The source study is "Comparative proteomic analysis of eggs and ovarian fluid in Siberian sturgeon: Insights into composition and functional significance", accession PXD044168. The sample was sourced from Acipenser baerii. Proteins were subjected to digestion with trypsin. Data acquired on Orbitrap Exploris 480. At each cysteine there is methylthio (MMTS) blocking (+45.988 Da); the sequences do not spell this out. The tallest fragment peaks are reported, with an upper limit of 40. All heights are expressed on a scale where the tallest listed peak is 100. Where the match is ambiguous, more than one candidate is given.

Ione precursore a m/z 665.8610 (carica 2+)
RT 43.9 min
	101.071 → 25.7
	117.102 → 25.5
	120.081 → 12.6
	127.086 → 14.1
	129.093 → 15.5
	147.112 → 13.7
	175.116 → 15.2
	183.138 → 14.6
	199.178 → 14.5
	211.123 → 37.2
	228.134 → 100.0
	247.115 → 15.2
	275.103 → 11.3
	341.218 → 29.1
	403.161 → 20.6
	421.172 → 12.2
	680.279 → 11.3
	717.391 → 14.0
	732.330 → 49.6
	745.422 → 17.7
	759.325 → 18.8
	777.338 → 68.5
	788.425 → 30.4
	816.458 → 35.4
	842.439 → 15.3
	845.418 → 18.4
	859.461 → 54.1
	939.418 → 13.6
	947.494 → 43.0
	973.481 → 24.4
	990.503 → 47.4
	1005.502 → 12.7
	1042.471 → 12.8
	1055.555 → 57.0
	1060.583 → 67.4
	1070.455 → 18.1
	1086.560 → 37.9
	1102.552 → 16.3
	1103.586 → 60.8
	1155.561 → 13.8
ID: VQLMAAELK[+43.0058]ER
Estimated confidence: high
Mods: carbamylation on K9 | Formula: C56H99N17O18S | Backbone bonds with an ion: 6 of 10 | Protein: Vitellogenin (EOD39_12989, A0A662YPP2) | Stretches of unproven order: V1-Q2, E7-E10
Peak labels: 101.071 is imm Q; 175.116 is y1; 228.134 is b2; 341.218 is b3; 403.161 is internal MAAE; 717.391 is y5; 788.425 is y6; 842.439 is y7-NH3; 859.461 is y7; 973.481 is y8-NH3; 990.503 is y8; 1086.560 is y9-NH3; 1103.586 is y9